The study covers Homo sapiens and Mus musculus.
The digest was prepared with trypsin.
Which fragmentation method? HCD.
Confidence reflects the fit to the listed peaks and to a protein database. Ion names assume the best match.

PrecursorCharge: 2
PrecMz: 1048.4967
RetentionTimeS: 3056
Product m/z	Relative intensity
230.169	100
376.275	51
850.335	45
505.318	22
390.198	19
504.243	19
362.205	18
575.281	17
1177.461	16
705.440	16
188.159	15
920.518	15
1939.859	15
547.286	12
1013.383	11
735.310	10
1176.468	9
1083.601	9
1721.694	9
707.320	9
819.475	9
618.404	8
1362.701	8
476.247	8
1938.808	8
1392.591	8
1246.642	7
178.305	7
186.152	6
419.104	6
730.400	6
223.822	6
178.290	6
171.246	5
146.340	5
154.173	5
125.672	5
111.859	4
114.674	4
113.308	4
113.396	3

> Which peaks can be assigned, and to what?
m/z 376.275: y1 +K[TMT6plex]
m/z 505.318: y2 +E
m/z 618.404: y3 +L
m/z 705.440: y4 +S
m/z 819.475: y5 +N
m/z 920.518: y6 +T
m/z 1083.601: y7 +Y
m/z 1246.642: y8 +Y
m/z 390.198: b1 +[TMT6plex]-C[Carbamidomethyl]
m/z 504.243: b2 +N
m/z 575.281: b3 +A
m/z 735.310: b4 +C[Carbamidomethyl]
m/z 850.335: b5 +D
m/z 1013.383: b6 +Y
m/z 1176.468: b7 +Y
m/z 362.205: a1
m/z 476.247: a2
m/z 547.286: a3
m/z 230.169: cleaved tag

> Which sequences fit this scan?
[TMT6plex]-C[Carbamidomethyl]NAC[Carbamidomethyl]DYYTNSLEK[TMT6plex]
Chance of being right: 99%